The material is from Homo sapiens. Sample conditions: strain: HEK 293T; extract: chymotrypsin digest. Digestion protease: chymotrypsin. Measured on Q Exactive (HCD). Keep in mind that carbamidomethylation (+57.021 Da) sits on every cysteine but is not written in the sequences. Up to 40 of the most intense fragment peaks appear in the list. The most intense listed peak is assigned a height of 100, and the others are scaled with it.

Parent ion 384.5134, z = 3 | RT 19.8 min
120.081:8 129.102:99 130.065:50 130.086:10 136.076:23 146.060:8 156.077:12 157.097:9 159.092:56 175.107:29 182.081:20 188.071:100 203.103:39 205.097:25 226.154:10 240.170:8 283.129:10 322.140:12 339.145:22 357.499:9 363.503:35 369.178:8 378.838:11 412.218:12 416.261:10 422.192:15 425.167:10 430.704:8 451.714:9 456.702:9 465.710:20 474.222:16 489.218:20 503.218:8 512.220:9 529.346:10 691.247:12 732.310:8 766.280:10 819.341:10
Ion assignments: 205.097: y1 +W; 512.220: y8^2; 129.102: b2^2 +KK; 430.704: b7^2; 474.222: b8^2 +S; 503.218: y8-H2O^2; 240.170: b2-NH3; 412.218: b4-NH3; 422.192: b7-NH3^2; 465.710: b8-NH3^2; 378.838: p-NH3^3; 159.092: Imm-W
Ranked matches:
* KKGDCRDSW 0.99
Molecular formula: C47H74N16O16S
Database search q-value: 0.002
Observed mass: 1150.518 Da
Order taken from the database: G3-D7